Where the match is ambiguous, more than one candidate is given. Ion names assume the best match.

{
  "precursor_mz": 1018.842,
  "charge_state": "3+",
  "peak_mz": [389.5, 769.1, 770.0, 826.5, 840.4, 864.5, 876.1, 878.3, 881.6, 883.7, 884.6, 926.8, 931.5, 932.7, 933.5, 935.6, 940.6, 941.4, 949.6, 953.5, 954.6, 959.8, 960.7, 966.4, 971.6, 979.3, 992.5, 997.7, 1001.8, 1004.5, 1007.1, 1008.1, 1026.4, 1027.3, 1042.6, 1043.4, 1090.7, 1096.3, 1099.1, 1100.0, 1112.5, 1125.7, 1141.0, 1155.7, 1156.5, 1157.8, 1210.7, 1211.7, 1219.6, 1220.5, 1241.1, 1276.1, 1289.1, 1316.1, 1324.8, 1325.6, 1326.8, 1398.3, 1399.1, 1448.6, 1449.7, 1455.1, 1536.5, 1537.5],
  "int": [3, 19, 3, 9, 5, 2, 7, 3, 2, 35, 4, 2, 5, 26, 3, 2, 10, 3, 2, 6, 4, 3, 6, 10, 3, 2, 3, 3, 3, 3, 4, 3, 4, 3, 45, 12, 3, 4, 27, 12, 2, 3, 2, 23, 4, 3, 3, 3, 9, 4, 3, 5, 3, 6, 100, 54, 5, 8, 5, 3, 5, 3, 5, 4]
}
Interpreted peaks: 1026.4 (y9), 1125.7 (y10), 769.1 (y14++), 826.5 (y15++), 876.1 (y16++), 940.6 (y17++), 1042.6 (y19++), 1099.1 (y20++), 1155.7 (y21++), 1219.6 (y22++), 1276.1 (y23++), 1324.8 (y24++), 883.7 (y24+++), 1398.3 (y25++), 932.7 (y25+++), 966.4 (y26+++), 971.6 (b9), 840.4 (b8-H2O), 953.5 (b9-H2O)
Putative peptide: SATFPLQLLGFEVDPLNSVSFSNHSGYK
Est. probability: 0.99
Runners-up: none
Modified residues: none | Elemental formula: C140H208N34O43 | Cleavages seen: 14 of 27 | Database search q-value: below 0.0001 | Protein: Pyridoxal kinase (BEMITA_LOCUS10960, A0A9P0AG69) | Residues: 24-51 | Species: Bemisia tabaci | Observed mass: 3053.504 Da | Order not shown by the fragments: S1-A2, G10-F11, P15-S18, S20-K28

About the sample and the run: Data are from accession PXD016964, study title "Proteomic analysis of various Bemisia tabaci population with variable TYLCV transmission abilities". Species of origin: Bemisia tabaci. Adults ground in liquid nitrogen, TCA-acetone precipitation, urea solubilisation, DTT reduction, MMTS blocking, trypsin digestion, SPE desalting; nanoLC C18 on LTQ Orbitrap Velos, top-10 DDA, triplicate injections with blanks. Sample conditions: material: whole adult insects; medium: cotton seedlings. Proteolysis: trypsin. Measurements were performed with LTQ Orbitrap Velos as the instrument. Fragment masses are of low resolution, good to about 0.5 m/z.